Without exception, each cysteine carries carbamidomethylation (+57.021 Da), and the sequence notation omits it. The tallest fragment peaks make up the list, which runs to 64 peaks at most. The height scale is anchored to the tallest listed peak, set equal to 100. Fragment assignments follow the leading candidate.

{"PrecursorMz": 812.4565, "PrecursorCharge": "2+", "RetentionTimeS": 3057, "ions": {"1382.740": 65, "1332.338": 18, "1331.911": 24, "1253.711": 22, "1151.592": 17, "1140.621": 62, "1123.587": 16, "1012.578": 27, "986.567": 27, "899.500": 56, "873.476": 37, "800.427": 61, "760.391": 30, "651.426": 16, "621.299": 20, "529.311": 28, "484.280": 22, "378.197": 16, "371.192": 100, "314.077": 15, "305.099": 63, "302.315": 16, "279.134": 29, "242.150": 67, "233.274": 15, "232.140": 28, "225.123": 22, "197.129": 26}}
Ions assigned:
y(5) 529.311
y(8) 800.427
y(9) 899.500
y(10) 1012.578
y(11) 1140.621
y(12) 1253.711
y(13) 1382.740
b(2) 242.150
b(3) 371.192
b(4) 484.280
b(2)-NH3 225.123
internal PV 197.129
Call: IQEIQLVGVDASPVR
Reliability: firm
Modifications: none; Formula: C71H122N20O23; Theoretical neutral mass: 1622.8992 Da; Precursor mass error: -0.4 ppm; Bond coverage: 7 of 14; Source protein: High-temperature-induced dauer-formation protein (SMACR_06534, A0A8S8ZXE5); Location: 762-776; Protein's organism: Sordaria macrospora; Precursor neutral mass: 1622.898 Da; Order not shown by the fragments: I1-Q2, G8-D10, A11-R15

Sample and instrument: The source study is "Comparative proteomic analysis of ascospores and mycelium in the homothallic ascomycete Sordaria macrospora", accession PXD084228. The origin of the sample is Sordaria macrospora. The proteins had been digested by trypsin. Spectra from Q Exactive HF, fragmentation method HCD.